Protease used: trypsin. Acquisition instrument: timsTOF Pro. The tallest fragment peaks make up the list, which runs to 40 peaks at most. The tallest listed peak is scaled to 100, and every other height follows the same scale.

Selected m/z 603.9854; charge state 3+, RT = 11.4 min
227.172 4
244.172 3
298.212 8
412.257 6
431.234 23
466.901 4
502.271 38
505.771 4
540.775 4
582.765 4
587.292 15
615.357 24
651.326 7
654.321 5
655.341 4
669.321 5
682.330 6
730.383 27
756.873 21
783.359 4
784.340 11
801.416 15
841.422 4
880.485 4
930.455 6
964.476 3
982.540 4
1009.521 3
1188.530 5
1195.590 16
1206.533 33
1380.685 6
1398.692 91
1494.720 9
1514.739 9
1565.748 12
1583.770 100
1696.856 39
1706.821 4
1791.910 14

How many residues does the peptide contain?
A total of 16 residues.

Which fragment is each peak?
431.234 -> y3, 502.271 -> y4, 615.357 -> y5, 730.383 -> y6, 801.416 -> y7, 930.455 -> y8, 587.292 -> y10(2+), 651.326 -> y11(2+), 1398.692 -> y12, 756.873 -> y13(2+), 1583.770 -> y14, 1696.856 -> y15, 227.172 -> b2, 298.212 -> b3, 412.257 -> b4, 880.485 -> b8, 1009.521 -> b9, 1195.590 -> b11, 1380.685 -> y12-H2O, 1494.720 -> y13-H2O, 1565.748 -> y14-H2O, 669.321 -> internal PQKDEA

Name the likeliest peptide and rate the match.
1) ILANPQKDEADIAQQR - 0.99

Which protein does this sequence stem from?
Pyruvate flavodoxin/ferredoxin oxidoreductase domain protein (Amuc_0799, B2UQ98), residues 929 to 944.

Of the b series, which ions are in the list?
b2, b3, b4, b8, b9 and b11.